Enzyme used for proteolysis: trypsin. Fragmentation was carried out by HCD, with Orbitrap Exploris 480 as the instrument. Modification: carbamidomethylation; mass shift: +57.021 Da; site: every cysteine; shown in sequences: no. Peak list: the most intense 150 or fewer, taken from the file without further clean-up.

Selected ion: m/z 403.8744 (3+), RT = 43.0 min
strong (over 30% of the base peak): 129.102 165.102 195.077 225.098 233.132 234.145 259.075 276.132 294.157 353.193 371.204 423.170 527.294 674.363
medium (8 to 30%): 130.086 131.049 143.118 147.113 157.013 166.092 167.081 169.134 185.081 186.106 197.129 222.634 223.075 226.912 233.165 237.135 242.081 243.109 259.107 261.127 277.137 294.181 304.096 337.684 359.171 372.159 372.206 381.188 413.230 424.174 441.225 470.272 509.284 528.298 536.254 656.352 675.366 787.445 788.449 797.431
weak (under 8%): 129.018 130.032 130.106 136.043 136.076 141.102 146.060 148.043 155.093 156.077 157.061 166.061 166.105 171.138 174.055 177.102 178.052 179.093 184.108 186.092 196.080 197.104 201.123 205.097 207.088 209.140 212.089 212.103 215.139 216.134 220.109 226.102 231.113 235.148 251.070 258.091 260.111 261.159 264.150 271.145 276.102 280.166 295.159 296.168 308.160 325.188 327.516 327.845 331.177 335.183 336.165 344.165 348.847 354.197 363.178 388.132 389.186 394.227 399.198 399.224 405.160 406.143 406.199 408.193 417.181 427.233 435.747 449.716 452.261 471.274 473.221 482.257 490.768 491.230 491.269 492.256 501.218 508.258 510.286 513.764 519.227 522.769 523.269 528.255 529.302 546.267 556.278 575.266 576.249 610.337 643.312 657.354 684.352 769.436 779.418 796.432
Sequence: FQM(ox)LFGVHSK (confident)
PTMs: oxidation on M3
Calculated monoisotopic mass: 1208.6012 Da
Explained intensity: 61%
Bond coverage: 8 of 9
Fragment matches:
129.10  y1-H2O
130.09  y1-NH3
130.11  y1-H2O iso1
147.11  y1
177.10  y3-H2O++
186.11  y3++
197.10  int HS-CO
205.10  int FG
207.09  int HS-H2O
209.14  int VH-CO
216.13  y2-H2O
225.10  int HS
226.10  int HS iso1
233.13  int M(ox)L-CO
233.17  int LF-CO
234.15  y2
235.15  y2 iso1
237.14  int VH
259.11  b2-NH3
260.11  b2-NH3 iso1
261.13  int M(ox)L
261.16  int LF
264.15  y5++
276.10  int QM(ox)
276.13  b2
277.14  b2 iso1
294.16  int GVH
295.16  int GVH iso1
337.68  y6++
353.19  y3-H2O
354.20  y3-H2O iso1
359.17  b3-CH4SO
371.20  y3
372.21  y3 iso1
381.19  int GVHS
389.19  int QM(ox)L
394.23  y7++
406.14  b3-NH3
408.19  int M(ox)LF
423.17  b3
424.17  b3 iso1
441.23  int FGVH
452.26  y4-H2O
470.27  y4
471.27  y4 iso1
508.26  a4
509.28  y5-H2O
510.29  y5-H2O iso1
519.23  b4-NH3
522.77  y9-H2O++
523.27  y9-H2O++ iso1
527.29  y5
528.30  y5 iso1
529.30  y5 iso2
536.25  b4
656.35  y6-H2O
657.35  y6-H2O iso1
674.36  y6
675.37  y6 iso1
769.44  y7-H2O
787.45  y7
788.45  y7 iso1